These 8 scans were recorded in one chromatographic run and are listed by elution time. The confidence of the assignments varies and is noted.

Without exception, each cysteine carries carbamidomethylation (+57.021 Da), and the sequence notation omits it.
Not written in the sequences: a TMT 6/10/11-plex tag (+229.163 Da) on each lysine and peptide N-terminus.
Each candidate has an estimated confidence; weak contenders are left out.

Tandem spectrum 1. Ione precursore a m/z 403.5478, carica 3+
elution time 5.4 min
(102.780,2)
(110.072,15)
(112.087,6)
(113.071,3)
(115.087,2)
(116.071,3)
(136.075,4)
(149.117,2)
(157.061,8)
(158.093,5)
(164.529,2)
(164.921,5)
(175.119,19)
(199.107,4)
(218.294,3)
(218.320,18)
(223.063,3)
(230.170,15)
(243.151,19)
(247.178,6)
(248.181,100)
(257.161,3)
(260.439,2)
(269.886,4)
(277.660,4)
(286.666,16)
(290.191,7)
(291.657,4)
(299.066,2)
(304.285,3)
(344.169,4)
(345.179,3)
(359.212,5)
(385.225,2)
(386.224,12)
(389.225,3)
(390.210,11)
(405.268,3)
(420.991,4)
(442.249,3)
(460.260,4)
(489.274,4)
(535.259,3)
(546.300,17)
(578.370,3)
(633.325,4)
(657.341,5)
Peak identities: no ion series assigned
Proposed sequence: unidentified

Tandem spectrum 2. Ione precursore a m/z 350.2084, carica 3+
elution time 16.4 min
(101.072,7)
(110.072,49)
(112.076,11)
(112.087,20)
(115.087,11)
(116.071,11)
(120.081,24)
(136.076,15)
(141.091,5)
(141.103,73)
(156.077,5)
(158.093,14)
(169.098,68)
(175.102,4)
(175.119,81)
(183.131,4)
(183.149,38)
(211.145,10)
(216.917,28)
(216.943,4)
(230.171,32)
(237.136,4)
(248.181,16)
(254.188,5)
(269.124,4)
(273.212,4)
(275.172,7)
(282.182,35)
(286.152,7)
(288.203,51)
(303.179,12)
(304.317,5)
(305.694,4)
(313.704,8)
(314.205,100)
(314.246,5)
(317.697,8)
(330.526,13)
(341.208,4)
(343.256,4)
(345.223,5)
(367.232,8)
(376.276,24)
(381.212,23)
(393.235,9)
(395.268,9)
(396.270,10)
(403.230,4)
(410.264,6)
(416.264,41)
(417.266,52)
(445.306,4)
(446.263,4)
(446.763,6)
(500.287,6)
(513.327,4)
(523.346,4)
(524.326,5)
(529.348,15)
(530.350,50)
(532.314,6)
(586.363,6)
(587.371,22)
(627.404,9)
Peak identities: no ion series assigned
Proposed sequence: not identified

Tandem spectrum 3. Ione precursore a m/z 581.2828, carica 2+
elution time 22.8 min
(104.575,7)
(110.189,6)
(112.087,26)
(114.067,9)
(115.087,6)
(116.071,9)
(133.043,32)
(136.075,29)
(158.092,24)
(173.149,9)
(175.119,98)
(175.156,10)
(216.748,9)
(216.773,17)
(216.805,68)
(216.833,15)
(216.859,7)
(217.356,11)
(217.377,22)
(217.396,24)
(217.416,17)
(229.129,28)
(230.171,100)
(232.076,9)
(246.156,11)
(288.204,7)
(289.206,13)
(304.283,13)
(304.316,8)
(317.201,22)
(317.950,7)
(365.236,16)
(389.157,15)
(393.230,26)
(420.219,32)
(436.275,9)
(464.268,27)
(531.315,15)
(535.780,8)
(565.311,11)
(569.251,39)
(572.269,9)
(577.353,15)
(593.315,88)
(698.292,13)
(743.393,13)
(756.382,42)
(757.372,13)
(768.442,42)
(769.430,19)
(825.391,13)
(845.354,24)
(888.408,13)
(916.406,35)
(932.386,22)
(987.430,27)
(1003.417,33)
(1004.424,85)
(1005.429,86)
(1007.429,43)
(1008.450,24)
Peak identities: 112.087 (imm. R-NH3) | 133.043 (imm. C(cam)) | 136.075 (imm. Y) | 158.092 (y1-NH3) | 175.119 (y1) | 229.129 (y2-NH3) | 230.171 (intact tag) | 246.156 (y2) | 289.206 (a1) | 317.201 (b1) | 389.157 (y3-NH3) | 436.275 (a2) | 464.268 (b2) | 565.311 (a3) | 569.251 (y4) | 572.269 (p-H2O^2+) | 593.315 (b3) | 698.292 (y5) | 756.382 (b4) | 845.354 (y6) | 888.408 (a5) | 916.406 (b5) | 987.430 (b6)
Proposed sequence: SFEYCAR - 80%; else something else - 20%

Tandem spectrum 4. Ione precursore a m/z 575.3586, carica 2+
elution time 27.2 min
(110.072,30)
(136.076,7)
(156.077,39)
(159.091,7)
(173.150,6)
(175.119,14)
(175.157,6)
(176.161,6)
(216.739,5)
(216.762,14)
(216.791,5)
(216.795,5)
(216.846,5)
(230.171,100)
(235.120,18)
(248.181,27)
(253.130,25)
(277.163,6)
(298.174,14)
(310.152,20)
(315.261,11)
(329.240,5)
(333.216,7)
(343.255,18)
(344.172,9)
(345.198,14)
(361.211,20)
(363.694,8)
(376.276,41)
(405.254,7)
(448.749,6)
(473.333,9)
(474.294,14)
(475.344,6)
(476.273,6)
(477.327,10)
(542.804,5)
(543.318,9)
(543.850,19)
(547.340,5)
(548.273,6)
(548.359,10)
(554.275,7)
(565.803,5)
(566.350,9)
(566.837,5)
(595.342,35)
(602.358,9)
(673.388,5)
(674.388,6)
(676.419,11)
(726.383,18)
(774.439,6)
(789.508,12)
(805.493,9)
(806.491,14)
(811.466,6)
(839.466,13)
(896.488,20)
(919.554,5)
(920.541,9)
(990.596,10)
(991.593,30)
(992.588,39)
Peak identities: no ion series assigned
Proposed sequence: unidentified

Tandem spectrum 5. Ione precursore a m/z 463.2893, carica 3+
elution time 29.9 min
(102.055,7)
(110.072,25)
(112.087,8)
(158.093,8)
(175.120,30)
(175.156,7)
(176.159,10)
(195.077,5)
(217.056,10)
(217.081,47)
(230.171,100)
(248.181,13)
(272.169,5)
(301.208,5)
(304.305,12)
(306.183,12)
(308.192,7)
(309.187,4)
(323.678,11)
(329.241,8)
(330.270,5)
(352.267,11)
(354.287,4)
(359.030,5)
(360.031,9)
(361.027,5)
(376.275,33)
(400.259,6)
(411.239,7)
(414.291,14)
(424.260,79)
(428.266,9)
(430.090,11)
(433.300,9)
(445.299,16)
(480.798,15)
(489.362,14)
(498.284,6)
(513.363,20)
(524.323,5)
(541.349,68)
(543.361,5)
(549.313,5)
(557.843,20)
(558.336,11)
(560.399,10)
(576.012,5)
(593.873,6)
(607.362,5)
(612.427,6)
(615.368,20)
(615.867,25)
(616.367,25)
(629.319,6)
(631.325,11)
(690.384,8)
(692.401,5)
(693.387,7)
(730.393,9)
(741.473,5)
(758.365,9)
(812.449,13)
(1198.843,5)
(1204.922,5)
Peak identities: no ion series assigned
Proposed sequence: no reliable match

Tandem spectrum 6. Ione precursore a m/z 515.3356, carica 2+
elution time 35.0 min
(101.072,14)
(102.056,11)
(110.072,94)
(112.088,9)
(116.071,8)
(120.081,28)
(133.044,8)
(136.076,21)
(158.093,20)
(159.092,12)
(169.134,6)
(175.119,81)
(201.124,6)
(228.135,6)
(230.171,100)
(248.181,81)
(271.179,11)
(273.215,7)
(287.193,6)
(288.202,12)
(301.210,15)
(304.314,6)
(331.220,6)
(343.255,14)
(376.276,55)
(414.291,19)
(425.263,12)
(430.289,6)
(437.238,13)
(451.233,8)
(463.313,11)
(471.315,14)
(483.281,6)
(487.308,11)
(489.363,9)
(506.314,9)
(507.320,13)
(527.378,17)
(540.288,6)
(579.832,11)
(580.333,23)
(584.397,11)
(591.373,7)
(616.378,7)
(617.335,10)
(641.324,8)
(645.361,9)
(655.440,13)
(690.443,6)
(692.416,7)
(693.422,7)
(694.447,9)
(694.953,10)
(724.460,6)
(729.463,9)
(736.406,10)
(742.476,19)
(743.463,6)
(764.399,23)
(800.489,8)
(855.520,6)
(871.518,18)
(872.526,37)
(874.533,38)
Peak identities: 101.072 (imm. Q) | 112.088 (imm. R-NH3) | 158.093 (y1-NH3) | 175.119 (y1) | 230.171 (intact tag) | 271.179 (y2-NH3) | 273.215 (a1) | 288.202 (y2) | 301.210 (b1) | 414.291 (b2) | 527.378 (b3) | 616.378 (y5) | 655.440 (b4) | 724.460 (b5-H2O) | 729.463 (y6) | 742.476 (b5)
Proposed sequence: ALIQSIR - 40%; else AILQSLR - 25%; else ALIQSLR - 15%; else something else - 20%
These differ only by I and L, which have the same mass.

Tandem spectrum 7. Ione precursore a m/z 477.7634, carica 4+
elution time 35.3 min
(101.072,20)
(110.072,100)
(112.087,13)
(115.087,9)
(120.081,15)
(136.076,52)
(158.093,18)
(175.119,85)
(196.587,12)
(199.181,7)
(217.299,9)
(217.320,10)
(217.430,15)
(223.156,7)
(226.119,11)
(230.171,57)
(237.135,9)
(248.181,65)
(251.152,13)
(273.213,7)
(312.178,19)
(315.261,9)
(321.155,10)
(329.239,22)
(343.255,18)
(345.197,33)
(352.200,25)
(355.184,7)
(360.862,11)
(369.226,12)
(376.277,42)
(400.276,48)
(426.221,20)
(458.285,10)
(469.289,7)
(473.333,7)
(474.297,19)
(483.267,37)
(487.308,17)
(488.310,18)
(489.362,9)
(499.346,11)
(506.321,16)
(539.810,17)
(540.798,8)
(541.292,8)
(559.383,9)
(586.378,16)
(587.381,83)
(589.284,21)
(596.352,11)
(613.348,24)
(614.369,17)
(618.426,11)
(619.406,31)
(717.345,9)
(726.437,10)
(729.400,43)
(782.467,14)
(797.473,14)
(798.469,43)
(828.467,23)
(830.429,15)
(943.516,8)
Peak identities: no ion series assigned
Proposed sequence: unknown

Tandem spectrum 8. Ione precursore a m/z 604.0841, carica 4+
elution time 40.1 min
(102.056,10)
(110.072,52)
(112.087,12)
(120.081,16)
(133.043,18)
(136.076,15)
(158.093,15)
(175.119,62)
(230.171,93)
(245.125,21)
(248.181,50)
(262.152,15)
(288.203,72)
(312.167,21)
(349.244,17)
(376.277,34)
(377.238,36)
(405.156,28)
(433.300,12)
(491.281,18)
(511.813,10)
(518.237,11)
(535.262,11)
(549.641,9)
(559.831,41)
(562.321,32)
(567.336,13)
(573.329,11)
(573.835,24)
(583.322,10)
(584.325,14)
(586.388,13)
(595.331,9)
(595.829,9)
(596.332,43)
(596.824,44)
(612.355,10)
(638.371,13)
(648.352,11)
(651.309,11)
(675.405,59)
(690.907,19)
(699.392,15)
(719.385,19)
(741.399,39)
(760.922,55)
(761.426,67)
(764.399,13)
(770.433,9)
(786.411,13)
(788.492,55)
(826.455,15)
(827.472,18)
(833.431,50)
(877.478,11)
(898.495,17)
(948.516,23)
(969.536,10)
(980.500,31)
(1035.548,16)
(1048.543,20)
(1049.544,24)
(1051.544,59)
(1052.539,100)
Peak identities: no ion series assigned
Proposed sequence: unassigned

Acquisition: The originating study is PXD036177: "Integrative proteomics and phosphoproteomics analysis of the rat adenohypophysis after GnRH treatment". The sample was sourced from Rattus norvegicus. Recorded for this sample: material: adenohypophysis; multiplexed conditions: negative control and GnRH (gonadorelin) treated. Protein digestion was performed with trypsin. Which instrument and fragmentation? Q Exactive HF and HCD.